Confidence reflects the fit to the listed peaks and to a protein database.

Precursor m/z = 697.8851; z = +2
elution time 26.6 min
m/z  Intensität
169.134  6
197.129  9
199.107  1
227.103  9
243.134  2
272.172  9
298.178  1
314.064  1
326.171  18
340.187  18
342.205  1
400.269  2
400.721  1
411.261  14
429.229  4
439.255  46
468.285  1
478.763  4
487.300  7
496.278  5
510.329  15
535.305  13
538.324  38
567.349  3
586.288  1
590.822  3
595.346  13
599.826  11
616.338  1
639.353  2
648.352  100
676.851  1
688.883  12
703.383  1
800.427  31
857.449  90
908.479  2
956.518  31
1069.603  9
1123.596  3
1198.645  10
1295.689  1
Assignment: VPELVGPSESKPR
Confidence: 99%
Elemental formula: C61H103N17O20
Mass error: -0.6 ppm
Cleavages seen: 10 of 12
Observed mass: 1393.756 Da
Residues whose order the peaks leave open: P7-S8, P12-R13
Fragment ions: {"169.13": "a2", "197.13": "b2", "199.11": "int(PE-CO)", "227.10": "int(PE)", "243.13": "int(EL)", "272.17": "y2", "298.18": "a3", "326.17": "b3", "340.19": "int(PEL)", "342.21": "int(ELV)", "400.27": "y3", "400.72": "y7(2+)", "411.26": "a4", "429.23": "y8(2+)", "439.26": "b4", "478.76": "y9(2+)", "487.30": "y4", "496.28": "int(PELVG)", "510.33": "a5", "535.31": "y10(2+)", "538.32": "b5", "567.35": "a6", "590.82": "y11-H2O(2+)", "595.35": "b6", "599.83": "y11(2+)", "616.34": "y5", "639.35": "y12-H2O(2+)", "648.35": "y12(2+)", "688.88": "parent-H2O(2+)", "800.43": "y7", "857.45": "y8", "908.48": "b9", "956.52": "y9", "1069.60": "y10", "1123.60": "b11", "1198.65": "y11", "1295.69": "y12"}

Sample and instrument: Sample conditions: run type: standard. Ions fragmented via HCD. Material: synthetic peptides.